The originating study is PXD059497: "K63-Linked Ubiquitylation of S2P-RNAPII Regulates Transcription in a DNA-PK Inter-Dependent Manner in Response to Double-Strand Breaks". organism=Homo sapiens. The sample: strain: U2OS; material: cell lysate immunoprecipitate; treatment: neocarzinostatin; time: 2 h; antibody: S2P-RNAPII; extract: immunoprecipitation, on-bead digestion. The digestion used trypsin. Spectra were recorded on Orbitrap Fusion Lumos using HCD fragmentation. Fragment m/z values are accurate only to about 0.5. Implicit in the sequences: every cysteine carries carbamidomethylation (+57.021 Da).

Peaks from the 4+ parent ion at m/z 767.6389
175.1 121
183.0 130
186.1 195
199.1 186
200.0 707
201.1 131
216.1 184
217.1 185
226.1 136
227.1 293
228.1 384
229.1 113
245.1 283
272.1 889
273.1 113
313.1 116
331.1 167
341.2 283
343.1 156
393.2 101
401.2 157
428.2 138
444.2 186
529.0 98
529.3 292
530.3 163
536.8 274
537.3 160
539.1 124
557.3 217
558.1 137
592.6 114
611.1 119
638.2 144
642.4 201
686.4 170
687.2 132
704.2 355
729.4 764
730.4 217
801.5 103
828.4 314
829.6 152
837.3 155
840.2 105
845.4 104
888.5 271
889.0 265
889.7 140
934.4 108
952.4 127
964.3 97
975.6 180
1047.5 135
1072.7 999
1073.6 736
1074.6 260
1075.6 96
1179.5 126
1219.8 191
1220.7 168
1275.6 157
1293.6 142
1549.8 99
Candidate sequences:
  NLDTKNYDSKIPENSEFPFVSLKEPR (0.99)
PTMs: none
Monoisotopic mass: 3066.5298 Da
Precursor error: -1.1 ppm
Cleavages seen: 19 of 25
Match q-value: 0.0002
Protein's organism: Homo sapiens
Observed mass: 3066.526 Da
Interpreted peaks:
y1	175.1
y2	272.1
y3	401.2
y4	529.3
y5	642.4
y6	729.4
y7	828.4
y8	975.6
y9	1072.7
y9++	536.8
y10	1219.8
y13	1549.8
y14++	840.2
y15++	888.5
b2	228.1
b3	343.1
b4	444.2
b6	686.4
b8	964.3
b10	1179.5
b11-NH3	1275.6
a2	200.0
y6 13C	730.4
y9 13C	1073.6
y10 13C	1220.7